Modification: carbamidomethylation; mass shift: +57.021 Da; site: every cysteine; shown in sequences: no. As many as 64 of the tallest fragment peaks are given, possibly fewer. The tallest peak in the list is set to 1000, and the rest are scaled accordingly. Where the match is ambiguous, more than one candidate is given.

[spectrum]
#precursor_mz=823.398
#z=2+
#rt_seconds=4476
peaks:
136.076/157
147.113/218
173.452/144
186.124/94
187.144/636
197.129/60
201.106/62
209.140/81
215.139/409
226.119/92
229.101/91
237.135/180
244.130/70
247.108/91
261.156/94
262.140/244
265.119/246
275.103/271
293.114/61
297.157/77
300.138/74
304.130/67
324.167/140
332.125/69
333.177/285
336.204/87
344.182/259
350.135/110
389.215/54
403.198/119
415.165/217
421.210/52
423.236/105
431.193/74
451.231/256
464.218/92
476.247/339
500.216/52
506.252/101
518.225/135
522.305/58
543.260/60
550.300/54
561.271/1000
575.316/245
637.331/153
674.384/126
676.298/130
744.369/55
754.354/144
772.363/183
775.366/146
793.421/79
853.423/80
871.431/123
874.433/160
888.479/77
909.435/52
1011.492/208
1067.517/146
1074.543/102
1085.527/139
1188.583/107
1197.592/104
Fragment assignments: {"y(1) +K": 147.113, "y(2) +D": 262.140, "y(3) +A": 333.177, "y(4) +M": 464.218, "y(5) +P": 561.271, "y(6) +D": 676.298, "y(7) +V": 775.366, "y(8) +V": 874.433, "y(9) +H": 1011.492, "y(9)++": 506.252, "y(11) +SV": 1197.592, "b(2) +EY": 293.114, "b(3) +G": 350.135, "b(7)": 772.363, "b(8) +V": 871.431, "b(10) +VD": 1085.527, "y(2)-H2O": 244.130, "b(2)-H2O": 275.103, "b(3)-H2O": 332.125, "b(4)-H2O": 431.193, "b(5)-H2O": 518.225, "b(7)-H2O": 754.354, "b(8)-H2O": 853.423, "b(10)-H2O": 1067.517, "a(2)": 265.119, "a(7)": 744.369, "int. PM-CO": 201.106, "int. VH-CO": 209.140, "int. PM": 229.101, "int. VH": 237.135, "int. PMA": 300.138, "int. SVH": 324.167, "int. VHV": 336.204, "int. DPMA": 415.165, "int. VSVH": 423.236, "int. HVVD": 451.231, "imm Y": 136.076}
Possible identities: {"EYGVSVHVVDPMADK": 0.99}
Modified residues: none
Calculated mass: 1644.7818 Da
Matched intensity: 62%
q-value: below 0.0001
Protein's organism: Fusobacterium nucleatum
Measured neutral mass: 1644.781 Da
Order taken from the database: E1-Y2, S5-V6
Probable second peptide in the scan: TIEINGEDVVVSQGGK/2 at m/z 822.93, with b(2) 215.139, y(3) 261.156, b(3) 344.182, y(4) 389.215, y(5) 476.247, y(6) 575.316, y(7) 674.384, y(9) 888.479, y(11) 1074.543, y(12) 1188.583

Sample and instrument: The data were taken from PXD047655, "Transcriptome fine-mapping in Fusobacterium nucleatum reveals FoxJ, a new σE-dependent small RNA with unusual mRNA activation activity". Derived from Fusobacterium nucleatum subsp. nucleatum ATCC 23726. Sample conditions: strain: ATCC 23726; material: cells; genome: NZ_CP028109.1. Digestion: trypsin. MS2 spectra: HCD, acquired on Orbitrap Fusion.